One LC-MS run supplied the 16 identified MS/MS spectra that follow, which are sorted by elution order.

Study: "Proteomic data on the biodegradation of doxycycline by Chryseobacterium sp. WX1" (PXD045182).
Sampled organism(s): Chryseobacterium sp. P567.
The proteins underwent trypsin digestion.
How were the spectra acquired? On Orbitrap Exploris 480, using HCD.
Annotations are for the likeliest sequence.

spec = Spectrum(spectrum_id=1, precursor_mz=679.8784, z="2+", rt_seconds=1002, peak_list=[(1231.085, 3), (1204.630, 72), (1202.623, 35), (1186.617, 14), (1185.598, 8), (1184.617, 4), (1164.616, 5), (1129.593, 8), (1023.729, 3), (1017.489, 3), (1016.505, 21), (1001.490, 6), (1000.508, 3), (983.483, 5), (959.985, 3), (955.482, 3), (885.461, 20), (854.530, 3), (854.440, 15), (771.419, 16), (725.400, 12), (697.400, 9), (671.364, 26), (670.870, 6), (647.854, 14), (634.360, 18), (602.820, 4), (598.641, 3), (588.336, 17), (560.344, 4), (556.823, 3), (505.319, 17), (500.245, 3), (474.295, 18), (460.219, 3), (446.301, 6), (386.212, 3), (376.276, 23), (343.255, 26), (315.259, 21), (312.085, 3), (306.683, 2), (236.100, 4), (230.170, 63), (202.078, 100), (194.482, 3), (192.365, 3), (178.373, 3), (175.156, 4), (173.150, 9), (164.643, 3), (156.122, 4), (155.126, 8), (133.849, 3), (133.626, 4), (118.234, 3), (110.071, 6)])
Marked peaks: y1 376.28, y2 505.32, y3 634.36, y4 771.42, y4++ 386.21, y5 885.46, y6 1016.51, b1 343.26, b2 474.30, b3 588.34, b4 725.40, b5 854.44, b6 983.48, y6-NH3++ 500.25, a1 315.26, a2 446.30, a3 560.34, a4 697.40, a6 955.48, p-H2O++ 670.87, p-NH3++ 671.36, H immonium 110.07, tag ion 230.17
Best candidate: (tmt)-LMNHEEK(tmt) (confidence 99%)
Measured neutral mass: 1357.742 Da
Residues the ladder does not order: none

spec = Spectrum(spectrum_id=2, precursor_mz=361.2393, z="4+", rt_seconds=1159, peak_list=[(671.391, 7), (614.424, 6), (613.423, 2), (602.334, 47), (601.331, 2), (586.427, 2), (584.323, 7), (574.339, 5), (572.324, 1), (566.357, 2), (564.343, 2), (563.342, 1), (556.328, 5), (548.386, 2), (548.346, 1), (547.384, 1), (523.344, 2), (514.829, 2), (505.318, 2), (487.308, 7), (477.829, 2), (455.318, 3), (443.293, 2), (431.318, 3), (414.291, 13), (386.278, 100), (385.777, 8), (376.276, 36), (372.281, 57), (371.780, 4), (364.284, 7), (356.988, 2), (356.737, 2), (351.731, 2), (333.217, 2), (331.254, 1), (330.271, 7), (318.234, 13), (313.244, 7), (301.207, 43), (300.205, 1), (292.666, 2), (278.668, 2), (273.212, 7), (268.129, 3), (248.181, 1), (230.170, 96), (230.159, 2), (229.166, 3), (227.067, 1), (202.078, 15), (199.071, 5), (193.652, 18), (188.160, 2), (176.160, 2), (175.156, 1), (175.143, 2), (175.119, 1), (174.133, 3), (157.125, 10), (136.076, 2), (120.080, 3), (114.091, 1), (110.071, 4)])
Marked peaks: y1 376.28, y2 505.32, y3 574.34, y4 671.39, y5++ 514.83, b1 301.21, b2 414.29, b3++ 386.28, y2-H2O 487.31, y3-H2O 556.33, y3-H2O++ 278.67, a1 273.21, p-H2O++++ 356.74, tag ion 230.17, p-H2O++++ iso1 356.99
Best candidate: (tmt)-AIK(tmt)PS(-h2o)EK(tmt) (confidence 85%)
Measured neutral mass: 1440.928 Da
Residues the ladder does not order: none

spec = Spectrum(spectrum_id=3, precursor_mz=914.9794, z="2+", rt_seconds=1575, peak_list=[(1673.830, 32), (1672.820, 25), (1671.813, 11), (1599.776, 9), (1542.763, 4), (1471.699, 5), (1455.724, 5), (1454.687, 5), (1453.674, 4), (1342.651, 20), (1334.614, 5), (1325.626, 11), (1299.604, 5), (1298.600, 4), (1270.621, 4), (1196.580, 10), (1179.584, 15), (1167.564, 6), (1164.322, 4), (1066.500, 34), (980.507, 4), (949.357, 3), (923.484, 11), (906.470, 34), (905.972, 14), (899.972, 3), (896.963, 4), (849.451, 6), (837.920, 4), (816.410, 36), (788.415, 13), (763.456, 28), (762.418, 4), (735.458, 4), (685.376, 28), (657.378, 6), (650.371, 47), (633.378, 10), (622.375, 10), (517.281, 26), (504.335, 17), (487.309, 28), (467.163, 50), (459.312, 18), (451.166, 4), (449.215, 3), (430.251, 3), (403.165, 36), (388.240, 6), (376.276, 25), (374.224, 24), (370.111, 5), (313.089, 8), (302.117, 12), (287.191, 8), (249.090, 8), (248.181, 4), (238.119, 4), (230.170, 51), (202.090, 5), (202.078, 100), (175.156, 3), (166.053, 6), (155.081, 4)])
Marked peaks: y1 376.28, y2 504.34, y3 633.38, y4 762.42, y5 849.45, y6 906.47, y7 1066.50, y8 1179.58, y9 1342.65, y10 1455.72, y11 1542.76, b1 287.19, b2 374.22, b3 487.31, b4 650.37, b5 763.46, b6 923.48, b7 980.51, b9 1196.58, b10 1325.63, b11 1453.67, a3 459.31, a4 622.38, a5 735.46, p-H2O++ 905.97, tag ion 230.17, b11 iso1 1454.69
Best candidate: (tmt)-GSIYIC(cam)GSEEQK(tmt) (confidence 99%)
Measured neutral mass: 1827.944 Da
Residues the ladder does not order: none

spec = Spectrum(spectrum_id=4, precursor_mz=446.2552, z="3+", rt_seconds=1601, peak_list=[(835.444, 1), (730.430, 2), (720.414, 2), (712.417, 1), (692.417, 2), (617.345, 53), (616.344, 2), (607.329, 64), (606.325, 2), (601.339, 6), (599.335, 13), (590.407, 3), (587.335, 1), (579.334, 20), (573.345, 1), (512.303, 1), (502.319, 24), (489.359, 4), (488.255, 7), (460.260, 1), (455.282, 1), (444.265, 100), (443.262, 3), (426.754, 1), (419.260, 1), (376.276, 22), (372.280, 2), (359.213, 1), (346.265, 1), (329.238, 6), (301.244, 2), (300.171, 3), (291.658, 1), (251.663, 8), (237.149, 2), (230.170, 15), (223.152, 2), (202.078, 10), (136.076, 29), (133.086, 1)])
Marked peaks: y1 376.28, y2++ 223.15, y3 502.32, y3++ 251.66, y4 617.35, y5 730.43, b1 329.24, b2 444.27, b3 607.33, b4 720.41, b5 835.44, y4-H2O 599.34, y4-H2O++ 300.17, y5-H2O 712.42, a1 301.24, a3 579.33, a4 692.42, Y immonium 136.08, tag ion 230.17
Best candidate: (tmt)-VDYIDGS(-h2o)K(tmt) (confidence 90%)
Measured neutral mass: 1335.744 Da
Residues the ladder does not order: none

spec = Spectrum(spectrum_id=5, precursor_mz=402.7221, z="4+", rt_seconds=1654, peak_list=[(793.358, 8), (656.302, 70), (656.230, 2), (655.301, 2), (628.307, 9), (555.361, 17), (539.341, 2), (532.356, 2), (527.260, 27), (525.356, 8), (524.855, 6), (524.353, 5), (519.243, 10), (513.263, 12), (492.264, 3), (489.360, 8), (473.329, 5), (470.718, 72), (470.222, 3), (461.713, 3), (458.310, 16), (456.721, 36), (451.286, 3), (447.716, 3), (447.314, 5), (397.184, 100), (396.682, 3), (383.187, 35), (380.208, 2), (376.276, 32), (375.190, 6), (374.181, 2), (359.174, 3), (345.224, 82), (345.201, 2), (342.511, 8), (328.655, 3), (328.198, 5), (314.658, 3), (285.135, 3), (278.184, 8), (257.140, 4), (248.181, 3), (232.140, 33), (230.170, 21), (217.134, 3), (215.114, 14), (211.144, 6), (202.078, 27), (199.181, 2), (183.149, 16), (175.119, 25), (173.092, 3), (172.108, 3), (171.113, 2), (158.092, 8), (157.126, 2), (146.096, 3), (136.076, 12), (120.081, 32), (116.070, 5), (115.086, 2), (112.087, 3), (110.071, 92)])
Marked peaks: y1 175.12, y2 232.14, y3 345.22, y4 458.31, y5 555.36, y5++ 278.18, b2 519.24, b3 656.30, b3++ 328.66, b4 793.36, b4++ 397.18, b5++ 470.72, b6++ 527.26, y1-NH3 158.09, y2-NH3 215.11, y3-NH3 328.20, b5-H2O++ 461.71, a3 628.31, int IG 171.11, int LP-CO 183.15, int LP 211.14, int HF-CO 257.14, int HF 285.14, H immonium 110.07, R-NH3 immonium 112.09, F immonium 120.08, tag ion 230.17
Best candidate: (tmt)-C(cam)EHHFLPIIGR (confidence 99%)
Measured neutral mass: 1606.859 Da
Residues the ladder does not order: C1-E2

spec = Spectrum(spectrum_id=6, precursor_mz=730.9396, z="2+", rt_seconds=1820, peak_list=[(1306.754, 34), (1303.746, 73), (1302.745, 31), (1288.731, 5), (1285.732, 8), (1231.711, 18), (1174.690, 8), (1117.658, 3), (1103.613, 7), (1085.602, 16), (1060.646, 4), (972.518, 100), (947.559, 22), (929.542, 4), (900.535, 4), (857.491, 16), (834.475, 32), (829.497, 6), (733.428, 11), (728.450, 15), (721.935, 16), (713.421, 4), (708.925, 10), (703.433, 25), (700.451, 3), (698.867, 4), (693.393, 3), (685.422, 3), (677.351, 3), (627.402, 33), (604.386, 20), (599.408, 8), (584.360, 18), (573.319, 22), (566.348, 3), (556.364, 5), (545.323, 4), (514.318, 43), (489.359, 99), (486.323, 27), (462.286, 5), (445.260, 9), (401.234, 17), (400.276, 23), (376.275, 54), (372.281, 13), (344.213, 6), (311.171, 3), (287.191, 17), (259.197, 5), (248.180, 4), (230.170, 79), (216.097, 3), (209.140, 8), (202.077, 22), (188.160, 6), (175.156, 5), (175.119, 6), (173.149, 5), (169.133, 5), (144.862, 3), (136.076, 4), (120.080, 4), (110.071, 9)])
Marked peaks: y1 376.28, y2 489.36, y3 604.39, y4 733.43, y5 834.48, y6 947.56, y7 1060.65, y8 1117.66, y9 1174.69, b1 287.19, b2 344.21, b3 401.23, b4 514.32, b5 627.40, b6 728.45, b7 857.49, b8 972.52, b9 1085.60, y6-H2O 929.54, a1 259.20, a4 486.32, a5 599.41, a6 700.45, a7 829.50, p-H2O++ 721.94, tag ion 230.17
Best candidate: (tmt)-GGGIITEDIK(tmt) (confidence 99%)
Measured neutral mass: 1459.865 Da
Residues the ladder does not order: none

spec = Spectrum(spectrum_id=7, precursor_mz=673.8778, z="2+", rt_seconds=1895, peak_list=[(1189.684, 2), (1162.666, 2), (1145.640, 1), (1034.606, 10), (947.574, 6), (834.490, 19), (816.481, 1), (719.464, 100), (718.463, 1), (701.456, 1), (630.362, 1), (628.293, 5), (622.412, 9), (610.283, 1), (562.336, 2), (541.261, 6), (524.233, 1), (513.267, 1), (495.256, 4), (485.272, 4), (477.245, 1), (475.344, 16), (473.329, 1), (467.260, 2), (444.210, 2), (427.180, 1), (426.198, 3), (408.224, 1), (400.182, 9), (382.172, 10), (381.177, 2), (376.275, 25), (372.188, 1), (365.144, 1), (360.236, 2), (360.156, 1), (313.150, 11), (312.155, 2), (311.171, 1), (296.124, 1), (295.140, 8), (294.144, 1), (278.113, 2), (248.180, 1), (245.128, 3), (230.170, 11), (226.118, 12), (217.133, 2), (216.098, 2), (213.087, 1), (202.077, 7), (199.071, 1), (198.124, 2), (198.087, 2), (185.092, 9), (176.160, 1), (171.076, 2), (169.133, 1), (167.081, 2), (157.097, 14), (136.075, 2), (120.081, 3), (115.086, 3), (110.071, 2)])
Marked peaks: y1 376.28, y2 475.34, y3 622.41, y4 719.46, y5 834.49, y6 947.57, y7 1034.61, y8 1162.67, y9++ 630.36, b2 185.09, b3 313.15, b4 400.18, b5 513.27, b6 628.29, y4-H2O 701.46, y5-H2O 816.48, y8-NH3 1145.64, b2-H2O 167.08, b3-H2O 295.14, b3-NH3 296.12, b4-H2O 382.17, b5-H2O 495.26, b6-H2O 610.28, a2 157.10, a4 372.19, a5 485.27, int QS-H2O 198.09, int PQ-CO 198.12, int DP 213.09, int QS 216.10, int PF-CO 217.13, int PQ 226.12, int PF 245.13, int DPF 360.16, int QSLD 444.21, int PQSLD 541.26, F immonium 120.08, tag ion 230.17
Best candidate: SPQSLDPFVK(tmt) (confidence 99%)
Measured neutral mass: 1345.741 Da
Residues the ladder does not order: none

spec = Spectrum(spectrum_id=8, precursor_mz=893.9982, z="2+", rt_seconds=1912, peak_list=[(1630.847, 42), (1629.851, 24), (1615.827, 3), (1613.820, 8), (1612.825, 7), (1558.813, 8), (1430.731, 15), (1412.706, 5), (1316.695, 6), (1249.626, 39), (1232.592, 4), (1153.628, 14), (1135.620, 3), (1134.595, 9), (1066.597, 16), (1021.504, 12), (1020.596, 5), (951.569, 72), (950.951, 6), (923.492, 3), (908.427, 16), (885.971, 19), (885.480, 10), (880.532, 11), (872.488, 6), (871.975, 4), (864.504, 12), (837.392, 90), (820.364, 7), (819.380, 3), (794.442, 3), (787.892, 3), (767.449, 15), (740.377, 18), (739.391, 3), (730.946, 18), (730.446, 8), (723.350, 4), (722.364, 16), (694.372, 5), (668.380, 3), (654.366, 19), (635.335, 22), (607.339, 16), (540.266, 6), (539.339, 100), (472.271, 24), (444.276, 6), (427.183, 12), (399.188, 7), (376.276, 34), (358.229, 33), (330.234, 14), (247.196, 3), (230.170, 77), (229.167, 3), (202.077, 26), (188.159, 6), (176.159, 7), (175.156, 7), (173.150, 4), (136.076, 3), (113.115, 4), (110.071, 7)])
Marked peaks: y1 376.28, y2 539.34, y3 654.37, y4 767.45, y5 880.53, y6 951.57, b1 358.23, b2 472.27, b3 635.34, b4 722.36, y8-NH3 1135.62, b5-NH3 819.38, a1 330.23, a2 444.28, a3 607.34, a4 694.37, p-NH3++ 885.48, Y immonium 136.08, tag ion 230.17
Best candidate: (tmt)-QNYSNALLDYK(tmt) (confidence 90%)
Measured neutral mass: 1785.982 Da
Residues the ladder does not order: none

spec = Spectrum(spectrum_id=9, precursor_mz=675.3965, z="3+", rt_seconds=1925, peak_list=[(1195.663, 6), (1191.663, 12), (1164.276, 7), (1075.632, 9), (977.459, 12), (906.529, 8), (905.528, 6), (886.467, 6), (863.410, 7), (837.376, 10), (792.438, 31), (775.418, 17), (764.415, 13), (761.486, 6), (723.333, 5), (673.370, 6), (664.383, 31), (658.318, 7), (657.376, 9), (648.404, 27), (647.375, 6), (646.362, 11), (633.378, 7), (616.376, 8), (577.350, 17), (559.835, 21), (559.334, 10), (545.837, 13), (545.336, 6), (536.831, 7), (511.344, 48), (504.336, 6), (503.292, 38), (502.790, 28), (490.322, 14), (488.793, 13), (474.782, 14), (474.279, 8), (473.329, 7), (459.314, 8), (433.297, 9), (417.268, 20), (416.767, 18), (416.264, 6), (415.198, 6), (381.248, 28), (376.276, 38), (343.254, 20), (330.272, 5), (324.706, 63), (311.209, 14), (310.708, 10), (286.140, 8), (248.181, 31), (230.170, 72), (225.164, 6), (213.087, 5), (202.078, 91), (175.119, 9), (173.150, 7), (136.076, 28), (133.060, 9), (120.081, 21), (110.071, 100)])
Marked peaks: y1 376.28, y2 490.32, y3 577.35, y4 664.38, y5 792.44, y6 905.53, y8 1075.63, b1 343.25, b3 511.34, b4 648.40, b4++ 324.71, b5 761.49, b5++ 381.25, b6++ 416.77, b7++ 474.28, b8++ 502.79, b9++ 559.33, y5-NH3 775.42, int DGL 286.14, H immonium 110.07, tag ion 230.17, b6++ iso1 417.27, b7++ iso1 474.78, b8++ iso1 503.29, b9++ iso1 559.84, y6 iso1 906.53
Best candidate: (tmt)-LPAHLADGLIQSSNK(tmt) selected as M+2 (confidence 99%)
Measured neutral mass: 2023.168 Da (M+2 peak)
Residues the ladder does not order: P2-A3

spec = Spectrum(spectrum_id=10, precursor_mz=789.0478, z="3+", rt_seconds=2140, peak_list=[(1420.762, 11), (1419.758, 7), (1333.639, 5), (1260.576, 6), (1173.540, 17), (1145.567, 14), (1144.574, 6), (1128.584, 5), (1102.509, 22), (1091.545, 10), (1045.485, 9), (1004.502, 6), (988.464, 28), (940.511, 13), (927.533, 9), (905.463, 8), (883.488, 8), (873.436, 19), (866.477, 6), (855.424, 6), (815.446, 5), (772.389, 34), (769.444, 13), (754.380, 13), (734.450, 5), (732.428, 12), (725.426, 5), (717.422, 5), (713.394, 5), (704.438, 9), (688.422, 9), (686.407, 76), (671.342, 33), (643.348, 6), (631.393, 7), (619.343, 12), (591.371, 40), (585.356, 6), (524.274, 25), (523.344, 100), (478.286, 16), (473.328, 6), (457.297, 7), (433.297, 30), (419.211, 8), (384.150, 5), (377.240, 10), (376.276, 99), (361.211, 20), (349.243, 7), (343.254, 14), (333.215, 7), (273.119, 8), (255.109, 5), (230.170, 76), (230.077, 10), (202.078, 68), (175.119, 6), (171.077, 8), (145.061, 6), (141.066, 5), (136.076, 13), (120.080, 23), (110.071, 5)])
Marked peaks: y1 376.28, y2 523.34, y3 686.41, y6 1004.50, b1 361.21, b2 524.27, b3 671.34, b4 772.39, b5 873.44, b6 988.46, b7 1045.49, b8 1102.51, b9 1173.54, b10 1260.58, y4-CH4SO 769.44, y5-CH4SO 883.49, y6-CH4SO 940.51, y8-CH4SO 1128.58, b4-H2O 754.38, b5-H2O 855.42, a1 333.22, a3 643.35, int N(deam)GG 230.08, int TGN-H2O 255.11, int TGN 273.12, F immonium 120.08, Y immonium 136.08, tag ion 230.17
Best candidate: (tmt)-MYFTTN(deam)GGASTGNM(ox)YFK(tmt) (confidence 99%)
Measured neutral mass: 2364.122 Da
Residues the ladder does not order: G12-M14

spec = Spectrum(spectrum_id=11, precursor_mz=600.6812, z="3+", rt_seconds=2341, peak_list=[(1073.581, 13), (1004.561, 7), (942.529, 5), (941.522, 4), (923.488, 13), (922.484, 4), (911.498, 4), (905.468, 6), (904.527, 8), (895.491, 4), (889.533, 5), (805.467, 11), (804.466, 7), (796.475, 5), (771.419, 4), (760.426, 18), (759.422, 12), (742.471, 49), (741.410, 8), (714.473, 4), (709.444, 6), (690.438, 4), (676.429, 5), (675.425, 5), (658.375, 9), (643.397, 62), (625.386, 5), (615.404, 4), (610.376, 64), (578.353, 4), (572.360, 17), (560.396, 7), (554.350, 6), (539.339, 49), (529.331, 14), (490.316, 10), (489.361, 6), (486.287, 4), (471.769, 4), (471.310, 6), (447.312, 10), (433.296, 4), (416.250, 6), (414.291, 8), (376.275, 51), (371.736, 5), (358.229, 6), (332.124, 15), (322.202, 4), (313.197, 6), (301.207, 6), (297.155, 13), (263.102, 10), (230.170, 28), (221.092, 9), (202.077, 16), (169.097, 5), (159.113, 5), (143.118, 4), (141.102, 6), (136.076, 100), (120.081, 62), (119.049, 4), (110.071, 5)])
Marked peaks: y1 376.28, y2 539.34, y3 610.38, y4 709.44, y5 796.48, y6 911.50, b1 301.21, b2 414.29, b3 471.31, b4 572.36, b5 643.40, b6 742.47, b7 889.53, b8 1004.56, y12-H2O++ 741.41, b4-H2O 554.35, b5-H2O 625.39, b9-H2O 1073.58, a5 615.40, a6 714.47, int FD 263.10, F immonium 120.08, Y immonium 136.08, tag ion 230.17
Best candidate: (tmt)-AIGTAVFDSVAYK(tmt) (confidence 99%)
Measured neutral mass: 1799.022 Da
Residues the ladder does not order: none

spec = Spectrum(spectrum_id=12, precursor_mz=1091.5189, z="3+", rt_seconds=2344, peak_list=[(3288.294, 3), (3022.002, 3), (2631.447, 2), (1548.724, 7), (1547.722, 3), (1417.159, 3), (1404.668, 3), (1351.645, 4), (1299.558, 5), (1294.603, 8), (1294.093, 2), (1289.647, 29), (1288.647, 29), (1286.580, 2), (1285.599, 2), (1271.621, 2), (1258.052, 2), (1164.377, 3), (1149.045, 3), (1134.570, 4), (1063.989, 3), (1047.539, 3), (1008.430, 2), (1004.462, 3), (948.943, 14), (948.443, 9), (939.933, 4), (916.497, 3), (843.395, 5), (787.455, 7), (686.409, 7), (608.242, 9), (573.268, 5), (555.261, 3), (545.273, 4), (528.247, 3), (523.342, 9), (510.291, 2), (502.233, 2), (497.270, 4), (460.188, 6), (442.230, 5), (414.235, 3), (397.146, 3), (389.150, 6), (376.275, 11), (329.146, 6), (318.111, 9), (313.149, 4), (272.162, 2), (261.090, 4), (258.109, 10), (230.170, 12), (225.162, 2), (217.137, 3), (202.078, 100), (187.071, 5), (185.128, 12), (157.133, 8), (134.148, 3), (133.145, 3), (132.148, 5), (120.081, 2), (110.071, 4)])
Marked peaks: y1 376.28, y2 523.34, y3 686.41, y4 787.46, y5 916.50, y6 1047.54, y7 1134.57, y9 1288.65, y12 1547.72, y15++ 948.44, b2 185.13, b5 442.23, b6 573.27, y9-NH3 1271.62, y15-NH3++ 939.93, y22-NH3++ 1285.60, b6-H2O 555.26, a2 157.13, a5 414.24, a6 545.27, int AGE 258.11, int GLT 272.16, int GEM 318.11, int AAGE 329.15, int AGEM 389.15, int HGSD 397.15, int PNHGSD 608.24, H immonium 110.07, F immonium 120.08, tag ion 230.17, y15++ iso1 948.94, y9 iso1 1289.65
Best candidate: LAAGEMIGSFGLTEPNHGSDPGSMETYFK(tmt) (confidence 90%)
Measured neutral mass: 3271.535 Da
Residues the ladder does not order: L1-A2, A3-E5, I7-E14, P15-H17, G18-D20, P21-G22

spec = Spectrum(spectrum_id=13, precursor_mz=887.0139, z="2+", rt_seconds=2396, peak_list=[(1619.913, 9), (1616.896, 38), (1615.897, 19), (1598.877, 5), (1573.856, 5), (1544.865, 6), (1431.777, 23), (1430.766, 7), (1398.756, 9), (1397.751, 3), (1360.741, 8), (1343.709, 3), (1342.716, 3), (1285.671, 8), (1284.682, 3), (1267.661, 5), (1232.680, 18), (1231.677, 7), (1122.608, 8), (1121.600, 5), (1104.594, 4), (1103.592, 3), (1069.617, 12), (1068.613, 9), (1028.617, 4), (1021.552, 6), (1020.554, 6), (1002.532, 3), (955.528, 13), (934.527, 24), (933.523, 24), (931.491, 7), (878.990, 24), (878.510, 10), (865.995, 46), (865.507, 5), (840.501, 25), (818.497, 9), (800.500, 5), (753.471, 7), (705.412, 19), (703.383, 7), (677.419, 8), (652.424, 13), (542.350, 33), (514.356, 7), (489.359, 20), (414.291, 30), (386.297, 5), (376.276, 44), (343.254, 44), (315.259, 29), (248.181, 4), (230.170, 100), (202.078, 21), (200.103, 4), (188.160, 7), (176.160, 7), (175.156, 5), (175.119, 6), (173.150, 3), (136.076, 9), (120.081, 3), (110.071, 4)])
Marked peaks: y1 376.28, y2 489.36, y3 652.42, y4 753.47, y5 840.50, y6 955.53, y7 1068.61, y8 1231.68, y10 1430.77, b1 343.25, b2 414.29, b3 542.35, b4 705.41, b5 818.50, b6 933.52, b7 1020.55, b8 1121.60, b10 1397.75, y9-NH3 1342.72, b8-H2O 1103.59, a1 315.26, a2 386.30, a3 514.36, a4 677.42, int AQ 200.10, Y immonium 136.08, tag ion 230.17, b6 iso1 934.53, b7 iso1 1021.55, y7 iso1 1069.62, b8-H2O iso1 1104.59, y9-NH3 iso1 1343.71
Best candidate: (tmt)-IAQYLDSTYLK(tmt) (confidence 99%)
Measured neutral mass: 1772.013 Da
Residues the ladder does not order: none

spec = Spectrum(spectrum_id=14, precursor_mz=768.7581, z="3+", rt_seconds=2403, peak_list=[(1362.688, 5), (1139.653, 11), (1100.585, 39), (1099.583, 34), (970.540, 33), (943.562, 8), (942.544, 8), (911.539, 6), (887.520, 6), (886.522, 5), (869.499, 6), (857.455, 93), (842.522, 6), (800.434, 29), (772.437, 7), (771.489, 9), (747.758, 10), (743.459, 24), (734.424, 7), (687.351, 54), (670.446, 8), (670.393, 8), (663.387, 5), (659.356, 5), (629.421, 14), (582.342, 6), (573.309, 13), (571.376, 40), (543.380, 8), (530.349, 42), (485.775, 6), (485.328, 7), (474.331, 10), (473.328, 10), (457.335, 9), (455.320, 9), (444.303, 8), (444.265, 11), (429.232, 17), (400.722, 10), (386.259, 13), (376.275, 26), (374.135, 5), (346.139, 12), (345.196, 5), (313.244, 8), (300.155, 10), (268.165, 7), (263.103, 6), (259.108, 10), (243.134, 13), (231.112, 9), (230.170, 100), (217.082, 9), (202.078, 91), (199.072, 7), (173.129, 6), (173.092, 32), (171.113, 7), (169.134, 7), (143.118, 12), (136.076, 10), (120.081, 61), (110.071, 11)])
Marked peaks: y2 173.09, y3 530.35, y4 629.42, y5 743.46, y6 842.52, b1 345.20, b2 444.27, b3 573.31, b4 687.35, b5 800.43, b6 857.46, b7 970.54, b8 1099.58, a4 659.36, a5 772.44, a7 942.54, int LG-CO 143.12, int LG 171.11, int DT-H2O 199.07, int DT 217.08, int LE 243.13, int FD 263.10, int GLE 300.16, int K(tmt)P 455.32, int VK(tmt) 457.34, int NVK(tmt) 571.38, int VNVK(tmt) 670.45, F immonium 120.08, tag ion 230.17, b8 iso1 1100.59
Best candidate: (tmt)-DVENLGLEFDTVNVK(tmt)PG (confidence 90%)
Measured neutral mass: 2303.252 Da
Residues the ladder does not order: F9-T11, P16-G17

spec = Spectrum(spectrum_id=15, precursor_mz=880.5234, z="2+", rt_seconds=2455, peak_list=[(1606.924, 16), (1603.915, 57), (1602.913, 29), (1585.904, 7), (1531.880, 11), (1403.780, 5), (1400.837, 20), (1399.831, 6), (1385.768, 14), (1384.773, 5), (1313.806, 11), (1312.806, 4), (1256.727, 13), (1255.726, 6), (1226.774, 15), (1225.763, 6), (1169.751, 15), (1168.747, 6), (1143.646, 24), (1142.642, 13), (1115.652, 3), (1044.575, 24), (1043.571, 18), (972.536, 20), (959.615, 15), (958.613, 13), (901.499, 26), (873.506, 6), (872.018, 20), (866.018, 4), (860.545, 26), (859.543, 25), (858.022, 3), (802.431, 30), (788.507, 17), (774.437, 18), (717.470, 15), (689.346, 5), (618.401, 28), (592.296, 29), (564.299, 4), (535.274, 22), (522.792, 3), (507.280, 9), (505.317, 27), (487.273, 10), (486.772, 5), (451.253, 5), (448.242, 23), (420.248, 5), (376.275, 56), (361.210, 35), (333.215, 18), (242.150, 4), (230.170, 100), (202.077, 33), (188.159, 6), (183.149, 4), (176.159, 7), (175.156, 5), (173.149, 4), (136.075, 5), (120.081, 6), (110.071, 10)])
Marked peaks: y1 376.28, y2 505.32, y3 618.40, y4 717.47, y5 788.51, y6 859.54, y7 958.61, y9 1168.75, y10 1225.76, y11 1312.81, y12 1399.83, b1 361.21, b2 448.24, b3 535.27, b4 592.30, b5 689.35, b6 802.43, b7 901.50, b8 972.54, b9 1043.57, b10 1142.64, b11 1255.73, b12 1384.77, a1 333.22, a2 420.25, a3 507.28, a4 564.30, a6 774.44, a7 873.51, int VAA 242.15, tag ion 230.17, y6 iso1 860.55, y7 iso1 959.62
Best candidate: (tmt)-MSSGPIVAAVLEK(tmt) (confidence 99%)
Measured neutral mass: 1759.032 Da
Residues the ladder does not order: none

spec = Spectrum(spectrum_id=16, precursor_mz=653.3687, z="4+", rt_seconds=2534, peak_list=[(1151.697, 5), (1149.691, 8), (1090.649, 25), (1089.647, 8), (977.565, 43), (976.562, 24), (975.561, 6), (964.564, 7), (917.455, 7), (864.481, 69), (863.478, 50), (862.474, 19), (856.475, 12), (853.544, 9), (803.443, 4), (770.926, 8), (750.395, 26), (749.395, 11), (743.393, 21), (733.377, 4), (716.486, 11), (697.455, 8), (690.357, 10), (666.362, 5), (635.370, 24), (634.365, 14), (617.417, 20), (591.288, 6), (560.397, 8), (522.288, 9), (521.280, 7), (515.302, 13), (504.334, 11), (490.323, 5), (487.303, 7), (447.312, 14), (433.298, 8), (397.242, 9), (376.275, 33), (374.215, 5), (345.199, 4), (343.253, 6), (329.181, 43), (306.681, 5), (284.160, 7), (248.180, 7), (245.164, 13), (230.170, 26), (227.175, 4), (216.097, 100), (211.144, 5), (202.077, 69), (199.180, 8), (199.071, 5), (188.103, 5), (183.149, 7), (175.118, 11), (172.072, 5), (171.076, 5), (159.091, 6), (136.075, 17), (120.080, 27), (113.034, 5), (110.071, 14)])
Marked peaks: y1 376.28, y2 447.31, y3 560.40, y4 697.46, y11++ 770.93, b1 345.20, b3 515.30, b5 743.39, b6 856.48, y6-NH3 964.56, a3 487.30, H immonium 110.07, F immonium 120.08, Y immonium 136.08, tag ion 230.17
Best candidate: (tmt)-N(deam)GLPMLITPIAYDHFHIAK(tmt) (confidence 99%)
Measured neutral mass: 2609.446 Da
Residues the ladder does not order: G2-L3, P4-M5, I7-T8, P9-F15